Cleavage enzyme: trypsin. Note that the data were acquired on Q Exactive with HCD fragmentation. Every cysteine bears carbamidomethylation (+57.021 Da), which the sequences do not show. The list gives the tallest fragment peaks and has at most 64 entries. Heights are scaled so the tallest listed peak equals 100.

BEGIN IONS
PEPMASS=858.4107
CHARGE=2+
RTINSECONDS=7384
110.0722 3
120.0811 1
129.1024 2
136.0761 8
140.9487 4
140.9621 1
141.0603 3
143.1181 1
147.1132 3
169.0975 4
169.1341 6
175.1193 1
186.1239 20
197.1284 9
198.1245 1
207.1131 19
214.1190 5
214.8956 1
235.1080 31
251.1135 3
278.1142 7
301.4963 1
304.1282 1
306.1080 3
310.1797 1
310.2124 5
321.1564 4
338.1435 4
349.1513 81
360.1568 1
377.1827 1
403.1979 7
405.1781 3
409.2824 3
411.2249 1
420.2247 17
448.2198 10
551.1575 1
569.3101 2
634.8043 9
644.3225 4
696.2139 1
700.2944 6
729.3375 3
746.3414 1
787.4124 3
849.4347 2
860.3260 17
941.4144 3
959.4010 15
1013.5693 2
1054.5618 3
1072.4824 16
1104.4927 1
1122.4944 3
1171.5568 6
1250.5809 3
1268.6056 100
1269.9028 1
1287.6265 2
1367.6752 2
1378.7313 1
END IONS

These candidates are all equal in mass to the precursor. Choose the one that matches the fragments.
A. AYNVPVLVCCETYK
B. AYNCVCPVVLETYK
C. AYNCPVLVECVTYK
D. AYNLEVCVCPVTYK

(A)
Matched b and y ions by option: 14 for A, 6 for B, 6 for C and 6 for D.

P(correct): 99%
Assignments: 147.1132 (y1), 310.1797 (y2), 411.2249 (y3), 700.2944 (y5), 860.3260 (y6), 959.4010 (y7), 1072.4824 (y8), 1171.5568 (y9), 1268.6056 (y10), 634.8043 (y10²⁺), 1367.6752 (y11), 235.1080 (b2), 349.1513 (b3), 448.2198 (b4), 129.1024 (y1-H2O), 207.1131 (a2), 321.1564 (a3), 420.2247 (a4), 169.1341 (internal-VP-CO), 186.1239 (internal-NV-CO), 197.1284 (internal-VP), 214.1190 (internal-NV), 278.1142 (internal-YN), 310.2124 (internal-PVL), 377.1827 (internal-YNV), 409.2824 (internal-VPVL), 551.1575 (internal-CCET), 569.3101 (internal-PVLVC), 136.0761 (Y immonium)